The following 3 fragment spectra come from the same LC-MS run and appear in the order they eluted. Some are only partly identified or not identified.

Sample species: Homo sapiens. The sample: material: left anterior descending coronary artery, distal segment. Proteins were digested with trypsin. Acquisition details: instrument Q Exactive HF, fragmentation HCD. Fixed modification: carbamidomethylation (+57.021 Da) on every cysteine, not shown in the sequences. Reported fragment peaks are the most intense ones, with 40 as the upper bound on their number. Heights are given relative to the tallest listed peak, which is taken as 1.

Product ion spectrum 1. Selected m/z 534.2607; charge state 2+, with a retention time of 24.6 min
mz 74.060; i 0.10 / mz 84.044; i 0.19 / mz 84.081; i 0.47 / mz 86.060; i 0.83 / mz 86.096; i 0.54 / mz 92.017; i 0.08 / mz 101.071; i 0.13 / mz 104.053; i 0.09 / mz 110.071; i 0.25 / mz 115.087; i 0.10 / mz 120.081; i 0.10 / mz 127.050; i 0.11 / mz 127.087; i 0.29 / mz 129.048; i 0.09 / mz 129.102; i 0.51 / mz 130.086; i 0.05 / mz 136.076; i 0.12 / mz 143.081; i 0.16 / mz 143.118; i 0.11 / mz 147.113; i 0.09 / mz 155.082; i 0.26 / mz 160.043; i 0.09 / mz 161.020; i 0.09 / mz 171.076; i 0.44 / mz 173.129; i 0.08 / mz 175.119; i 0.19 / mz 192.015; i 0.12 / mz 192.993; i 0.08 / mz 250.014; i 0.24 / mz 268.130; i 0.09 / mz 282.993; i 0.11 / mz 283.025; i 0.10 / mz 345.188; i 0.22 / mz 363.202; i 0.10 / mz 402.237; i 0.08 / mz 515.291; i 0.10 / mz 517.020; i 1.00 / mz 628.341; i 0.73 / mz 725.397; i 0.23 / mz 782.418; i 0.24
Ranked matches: no peptide assigned

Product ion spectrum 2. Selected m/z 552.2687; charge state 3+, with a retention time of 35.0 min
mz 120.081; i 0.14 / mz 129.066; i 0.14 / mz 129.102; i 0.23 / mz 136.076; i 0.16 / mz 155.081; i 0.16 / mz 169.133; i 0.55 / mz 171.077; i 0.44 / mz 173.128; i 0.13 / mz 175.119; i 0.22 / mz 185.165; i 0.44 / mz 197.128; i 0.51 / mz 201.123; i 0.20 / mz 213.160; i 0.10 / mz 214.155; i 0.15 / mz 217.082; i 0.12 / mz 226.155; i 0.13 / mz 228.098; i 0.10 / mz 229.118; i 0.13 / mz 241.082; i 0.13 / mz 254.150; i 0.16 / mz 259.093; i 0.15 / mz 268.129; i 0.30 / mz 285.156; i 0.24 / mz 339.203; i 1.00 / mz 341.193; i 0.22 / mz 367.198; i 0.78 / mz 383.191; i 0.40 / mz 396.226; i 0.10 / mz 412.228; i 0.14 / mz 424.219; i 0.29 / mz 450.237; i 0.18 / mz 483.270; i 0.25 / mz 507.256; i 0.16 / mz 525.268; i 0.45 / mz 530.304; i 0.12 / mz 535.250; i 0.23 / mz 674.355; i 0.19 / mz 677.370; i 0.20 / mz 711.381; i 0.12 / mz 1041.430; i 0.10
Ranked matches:
#1 QLEEVTDEDIAAHGK (probable, 90%)
Molecular formula: C69H111N19O28 | Matched intensity: 12% | Backbone bonds with an ion: 4 of 14 | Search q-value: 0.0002 | Residues the ladder does not order: Q1-E8, D9-I10, H13-K15
Annotated peaks: y1-H2O (129.102) | a2 (214.155) | y3 (341.193) | y4 (412.228) | y5 (483.270) | y7 (711.381) | b9-H2O (1041.430)

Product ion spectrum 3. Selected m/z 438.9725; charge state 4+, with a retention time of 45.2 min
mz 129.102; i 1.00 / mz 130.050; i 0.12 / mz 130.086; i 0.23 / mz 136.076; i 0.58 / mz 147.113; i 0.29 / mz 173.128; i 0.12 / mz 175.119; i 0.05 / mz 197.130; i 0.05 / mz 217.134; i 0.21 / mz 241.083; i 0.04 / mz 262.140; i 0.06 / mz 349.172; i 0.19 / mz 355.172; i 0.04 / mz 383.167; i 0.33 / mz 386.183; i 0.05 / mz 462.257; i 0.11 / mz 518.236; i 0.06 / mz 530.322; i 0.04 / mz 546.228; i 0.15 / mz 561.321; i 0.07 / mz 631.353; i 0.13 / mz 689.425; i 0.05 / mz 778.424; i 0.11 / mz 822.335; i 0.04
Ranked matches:
#1 EDRYEEEIKVLSDK (confident, 99%)
Molecular formula: C75H121N19O29 | Matched intensity: 75% | Backbone bonds with an ion: 7 of 13 | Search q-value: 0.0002 | Residues the ladder does not order: E1-E6, E7-I8
Annotated peaks: y1-H2O (129.102) | y1-NH3 (130.086) | imm(Y) (136.076) | y1 (147.113) | y2 (262.140) | y3 (349.172) | b3-H2O (383.167) | y4 (462.257) | b4-H2O (546.228) | y5 (561.321) | y6 (689.425) | b6 (822.335)